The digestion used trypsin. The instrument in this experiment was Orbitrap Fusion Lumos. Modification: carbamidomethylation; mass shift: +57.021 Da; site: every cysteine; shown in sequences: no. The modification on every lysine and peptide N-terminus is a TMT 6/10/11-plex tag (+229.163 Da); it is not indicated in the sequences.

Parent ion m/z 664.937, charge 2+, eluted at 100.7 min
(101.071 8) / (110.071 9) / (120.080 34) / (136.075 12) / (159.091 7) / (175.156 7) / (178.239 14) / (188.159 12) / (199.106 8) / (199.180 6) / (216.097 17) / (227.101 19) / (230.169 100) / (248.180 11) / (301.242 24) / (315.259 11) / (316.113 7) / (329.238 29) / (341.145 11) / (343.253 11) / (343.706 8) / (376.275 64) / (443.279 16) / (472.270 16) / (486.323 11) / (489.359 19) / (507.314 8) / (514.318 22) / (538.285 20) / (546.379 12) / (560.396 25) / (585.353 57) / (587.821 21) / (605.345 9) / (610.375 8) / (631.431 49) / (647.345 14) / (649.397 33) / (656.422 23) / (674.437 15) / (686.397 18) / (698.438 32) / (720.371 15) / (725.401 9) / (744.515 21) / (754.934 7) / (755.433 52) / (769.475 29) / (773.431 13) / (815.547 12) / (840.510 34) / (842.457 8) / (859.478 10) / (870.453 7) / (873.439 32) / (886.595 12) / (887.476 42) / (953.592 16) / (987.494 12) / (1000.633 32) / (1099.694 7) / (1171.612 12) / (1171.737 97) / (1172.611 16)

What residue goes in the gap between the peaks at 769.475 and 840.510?
Here the gap is 71.035, a match for alanine (A) with its residue mass of 71.037.

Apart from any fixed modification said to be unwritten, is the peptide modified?
Modifications to report: none.

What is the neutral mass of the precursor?
First m/z − 1.00728, then × 2: 1327.859 Da.

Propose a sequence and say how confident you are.
  VLVNNALK [99%]

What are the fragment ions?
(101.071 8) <none> / (110.071 9) <none> / (120.080 34) <none> / (136.075 12) <none> / (159.091 7) <none> / (175.156 7) <none> / (178.239 14) <none> / (188.159 12) <none> / (199.106 8) <none> / (199.180 6) <none> / (216.097 17) <none> / (227.101 19) <none> / (230.169 100) <tag ion> / (248.180 11) <none> / (301.242 24) <a1+> / (315.259 11) <none> / (316.113 7) <none> / (329.238 29) <b1+> / (341.145 11) <none> / (343.253 11) <none> / (343.706 8) <none> / (376.275 64) <y1+> / (443.279 16) <none> / (472.270 16) <none> / (486.323 11) <none> / (489.359 19) <y2+> / (507.314 8) <none> / (514.318 22) <none> / (538.285 20) <none> / (546.379 12) <none> / (560.396 25) <y3+> / (585.353 57) <none> / (587.821 21) <none> / (605.345 9) <none> / (610.375 8) <none> / (631.431 49) <none> / (647.345 14) <none> / (649.397 33) <none> / (656.422 23) <p-NH3++> / (674.437 15) <y4+> / (686.397 18) <none> / (698.438 32) <none> / (720.371 15) <none> / (725.401 9) <none> / (744.515 21) <none> / (754.934 7) <none> / (755.433 52) <none> / (769.475 29) <b5+> / (773.431 13) <none> / (815.547 12) <none> / (840.510 34) <b6+> / (842.457 8) <none> / (859.478 10) <none> / (870.453 7) <none> / (873.439 32) <none> / (886.595 12) <none> / (887.476 42) <none> / (953.592 16) <b7+> / (987.494 12) <none> / (1000.633 32) <y7+> / (1099.694 7) <none> / (1171.612 12) <none> / (1171.737 97) <none> / (1172.611 16) <none>
Likely also present: IFDDAYK (2+, m/z 665.38): b3+ 605.345, y3+ 610.375, b4+ 720.371, y4+ 725.401, y6+ 987.494